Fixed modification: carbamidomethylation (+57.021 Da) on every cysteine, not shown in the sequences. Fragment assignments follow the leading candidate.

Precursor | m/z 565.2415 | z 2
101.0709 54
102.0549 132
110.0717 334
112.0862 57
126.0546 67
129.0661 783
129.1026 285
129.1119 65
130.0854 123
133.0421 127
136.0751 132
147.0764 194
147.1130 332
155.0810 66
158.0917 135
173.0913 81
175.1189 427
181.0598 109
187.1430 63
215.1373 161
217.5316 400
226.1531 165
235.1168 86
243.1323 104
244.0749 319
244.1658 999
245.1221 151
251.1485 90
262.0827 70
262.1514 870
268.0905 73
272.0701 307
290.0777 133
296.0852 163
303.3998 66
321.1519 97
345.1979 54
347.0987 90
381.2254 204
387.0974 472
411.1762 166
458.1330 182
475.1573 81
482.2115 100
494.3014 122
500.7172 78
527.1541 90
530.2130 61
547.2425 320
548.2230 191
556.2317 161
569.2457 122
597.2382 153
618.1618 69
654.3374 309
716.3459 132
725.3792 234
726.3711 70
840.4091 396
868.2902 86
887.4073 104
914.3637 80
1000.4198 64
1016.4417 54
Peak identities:
147.1130  y1 +K
244.1658  y2 +P
381.2254  y3 +H
494.3014  y4 +L
654.3374  y5 +C
725.3792  y6 +A
840.4091  y7 +D
1000.4198  y8 +C
500.7172  y8^2+
290.0777  b2 +EC
129.1026  y1-H2O
130.0854  y1-NH3
226.1531  y2-H2O
272.0701  b2-H2O
387.0974  b3-H2O
458.1330  b4-H2O
618.1618  b5-H2O
102.0549  a1
262.0827  a2
556.2317  precursor-H2O^2+
347.0987  int CDA
110.0717  immonium H
133.0421  immonium C(cam)
Proposed sequence: ECDACLHPK
Estimated confidence: 99%
Could also be: nothing close
Mods: only the fixed ones | Formula: C45H72N14O16S2 | Mass error: -0.7 ppm | Protein match: Alcohol dehydrogenase 6A (class V) (Adh6a, E9Q5Z6) | Position in protein: 100-108 | Order taken from the database: none

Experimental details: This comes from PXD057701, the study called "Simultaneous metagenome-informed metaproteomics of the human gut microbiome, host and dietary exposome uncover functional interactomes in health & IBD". Species in the dataset: Homo sapiens and Mus musculus. Peptides were generated by digestion with trypsin. The fragments were produced by HCD.